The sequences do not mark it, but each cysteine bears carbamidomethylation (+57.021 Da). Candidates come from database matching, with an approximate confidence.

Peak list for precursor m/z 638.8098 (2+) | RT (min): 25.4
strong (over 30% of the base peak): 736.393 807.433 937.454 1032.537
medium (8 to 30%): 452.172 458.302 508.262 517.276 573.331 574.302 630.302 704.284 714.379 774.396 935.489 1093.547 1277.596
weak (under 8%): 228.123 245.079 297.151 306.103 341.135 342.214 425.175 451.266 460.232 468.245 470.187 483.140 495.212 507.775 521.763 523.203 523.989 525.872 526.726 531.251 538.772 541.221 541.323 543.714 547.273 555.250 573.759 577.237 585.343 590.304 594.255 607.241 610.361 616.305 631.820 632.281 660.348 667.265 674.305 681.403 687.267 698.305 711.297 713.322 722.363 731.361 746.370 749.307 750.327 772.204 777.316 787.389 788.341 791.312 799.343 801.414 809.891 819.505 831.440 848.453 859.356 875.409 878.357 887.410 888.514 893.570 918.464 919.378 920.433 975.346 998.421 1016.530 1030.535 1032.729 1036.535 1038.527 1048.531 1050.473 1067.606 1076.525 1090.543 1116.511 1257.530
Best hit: EDPQAYDVLAR, probability 0.99
Modified residues: none
Elemental formula: C55H85N15O20
Intensity explained: 50%
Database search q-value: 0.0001
Source protein: Trimethyllysine dioxygenase (PDIGIT_LOCUS13484, A0A9W4XQW0)
Location: 285-295
Organism: Periconia digitata
Residues whose order the peaks leave open: E1-D2, V8-R11
What each peak is:
- 245.079: b2
- 297.151: internal PQA
- 342.214: y3-NH3
- 452.172: b4-H2O
- 458.302: y4
- 468.245: y8^2
- 470.187: b4
- 507.775: y9-H2O^2
- 508.262: y9-NH3^2
- 523.203: b5-H2O
- 541.221: b5
- 573.331: y5
- 630.302: precursor-NH3^2
- 674.305: internal PQAYDV
- 687.267: b6-NH3
- 704.284: b6
- 736.393: y6
- 807.433: y7
- 918.464: y8-NH3
- 935.489: y8
- 1032.537: y9
Further peaks fit a co-eluting peptide: AIGVYNLSPDTK/2 at m/z 639.34, with y6 660.348, y7 774.396, y8 937.454, y10 1093.547

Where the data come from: Species: Periconia digitata. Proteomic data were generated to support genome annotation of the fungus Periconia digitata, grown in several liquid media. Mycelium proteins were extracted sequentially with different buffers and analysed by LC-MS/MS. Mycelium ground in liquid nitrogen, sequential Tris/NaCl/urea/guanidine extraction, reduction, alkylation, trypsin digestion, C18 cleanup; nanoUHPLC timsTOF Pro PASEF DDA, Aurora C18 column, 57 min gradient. Recorded for this sample: strain: Y3 (CNCM I-4278); material: mycelium. Digestion protease: trypsin. Note that the instrument was timsTOF Pro.